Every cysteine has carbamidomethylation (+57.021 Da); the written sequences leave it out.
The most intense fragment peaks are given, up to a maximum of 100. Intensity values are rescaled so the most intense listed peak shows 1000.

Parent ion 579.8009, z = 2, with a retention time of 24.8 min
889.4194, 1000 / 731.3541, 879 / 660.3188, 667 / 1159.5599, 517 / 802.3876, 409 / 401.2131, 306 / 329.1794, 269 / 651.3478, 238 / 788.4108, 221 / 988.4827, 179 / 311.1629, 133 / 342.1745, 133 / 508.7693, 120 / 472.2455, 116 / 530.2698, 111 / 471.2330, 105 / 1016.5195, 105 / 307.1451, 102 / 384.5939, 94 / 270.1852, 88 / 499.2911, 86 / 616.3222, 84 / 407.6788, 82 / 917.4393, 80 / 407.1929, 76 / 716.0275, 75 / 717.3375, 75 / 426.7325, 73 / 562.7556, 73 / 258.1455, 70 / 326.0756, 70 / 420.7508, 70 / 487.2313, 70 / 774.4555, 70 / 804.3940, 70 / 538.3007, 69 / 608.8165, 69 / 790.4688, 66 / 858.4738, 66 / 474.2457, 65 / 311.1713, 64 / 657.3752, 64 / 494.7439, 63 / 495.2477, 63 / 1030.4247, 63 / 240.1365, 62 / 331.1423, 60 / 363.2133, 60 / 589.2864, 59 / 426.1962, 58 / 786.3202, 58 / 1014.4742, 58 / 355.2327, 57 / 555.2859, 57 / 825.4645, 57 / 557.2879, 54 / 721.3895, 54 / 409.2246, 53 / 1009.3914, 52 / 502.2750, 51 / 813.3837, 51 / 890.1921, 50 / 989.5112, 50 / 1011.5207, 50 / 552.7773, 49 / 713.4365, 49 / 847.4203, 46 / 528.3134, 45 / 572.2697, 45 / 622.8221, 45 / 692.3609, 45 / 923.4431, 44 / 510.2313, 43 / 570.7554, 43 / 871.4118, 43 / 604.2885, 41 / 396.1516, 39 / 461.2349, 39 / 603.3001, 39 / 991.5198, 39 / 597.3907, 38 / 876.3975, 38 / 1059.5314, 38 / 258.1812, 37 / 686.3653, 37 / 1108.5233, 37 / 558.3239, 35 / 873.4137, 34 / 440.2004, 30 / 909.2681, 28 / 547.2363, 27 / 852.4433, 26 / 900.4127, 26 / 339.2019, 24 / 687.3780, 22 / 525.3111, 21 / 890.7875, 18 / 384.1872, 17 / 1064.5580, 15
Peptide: VAVSAAGMAPER (confidence 0.99)
Modifications: none
Chemical formula: C48H83N15O16S
Precursor mass error: +0.8 ppm
Cleavages seen: 9 of 11
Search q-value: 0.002
Source protein: Nitrogen assimilation regulatory protein ntrX (ntrX, A0A0H3C963)
Position in protein: 195-206
Observed mass: 1157.587 Da
Termini: one end was not made by the enzyme
Assigned peaks: 240.1365 is internal-AVS-H2O, 258.1455 is internal-AVS, 270.1852 is b3, 331.1423 is internal-AAGM, 339.2019 is b4-H2O, 384.1872 is y3-NH3, 401.2131 is y3, 472.2455 is y4, 494.7439 is y10(2+), 495.2477 is y10(2+) iso1, 499.2911 is b6, 530.2698 is y11(2+), 538.3007 is b7-H2O, 603.3001 is y5, 660.3188 is y6, 731.3541 is y7, 802.3876 is y8, 871.4118 is y9-H2O, 889.4194 is y9, 988.4827 is y10, 1059.5314 is y11

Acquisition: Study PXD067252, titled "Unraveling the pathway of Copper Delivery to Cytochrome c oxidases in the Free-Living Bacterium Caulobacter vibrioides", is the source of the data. organism=Caulobacter vibrioides NA1000. The sample: strain: NA1000; material: whole cells. Proteolysis was carried out with trypsin. Data were collected on timsTOF Pro.